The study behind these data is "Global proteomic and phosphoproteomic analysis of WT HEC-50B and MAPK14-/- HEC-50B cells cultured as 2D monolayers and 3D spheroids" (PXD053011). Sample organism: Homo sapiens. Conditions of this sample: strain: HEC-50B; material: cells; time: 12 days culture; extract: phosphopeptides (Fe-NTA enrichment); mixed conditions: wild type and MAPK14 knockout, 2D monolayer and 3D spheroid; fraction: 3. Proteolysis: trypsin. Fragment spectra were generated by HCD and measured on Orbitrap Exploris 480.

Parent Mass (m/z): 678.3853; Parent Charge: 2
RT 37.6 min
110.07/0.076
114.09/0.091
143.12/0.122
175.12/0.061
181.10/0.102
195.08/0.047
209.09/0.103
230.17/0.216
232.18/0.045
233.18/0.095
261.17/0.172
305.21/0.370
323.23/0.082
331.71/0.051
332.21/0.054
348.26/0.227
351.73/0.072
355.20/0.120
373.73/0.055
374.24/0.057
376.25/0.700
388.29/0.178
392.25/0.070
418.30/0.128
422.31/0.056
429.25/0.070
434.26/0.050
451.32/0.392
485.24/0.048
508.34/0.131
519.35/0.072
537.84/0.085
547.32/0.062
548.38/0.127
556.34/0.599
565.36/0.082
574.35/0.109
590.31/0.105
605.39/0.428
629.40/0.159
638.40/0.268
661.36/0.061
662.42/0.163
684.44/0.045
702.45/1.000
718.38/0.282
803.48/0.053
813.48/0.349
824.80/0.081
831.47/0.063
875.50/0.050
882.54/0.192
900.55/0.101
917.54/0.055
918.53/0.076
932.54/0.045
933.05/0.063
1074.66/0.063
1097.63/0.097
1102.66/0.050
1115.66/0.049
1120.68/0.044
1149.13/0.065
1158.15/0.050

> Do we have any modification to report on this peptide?
Yes, it is modified: a TMTpro tag on the N-terminus, phosphorylation on T3 and a TMTpro tag on K7.

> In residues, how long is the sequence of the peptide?
Length: 7 residues.

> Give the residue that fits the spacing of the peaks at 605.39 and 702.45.
The difference is 97.06, which corresponds to proline (P), residue mass 97.05.

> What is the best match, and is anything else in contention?
[+304.2071]-APT[+79.9663]PPGK[+304.2071] (prob. 98%)

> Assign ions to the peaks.
cleaved tag = 305.21, a1 = 348.26, y4 2+ = 351.73, b1 = 376.25, y1 = 451.32, y2 = 508.34, b3-H3PO4 = 556.34, y3 = 605.39, parent-H3PO4 2+ = 629.40, y4-H2O = 684.44, y4 = 702.45, y6-H3PO4 = 882.54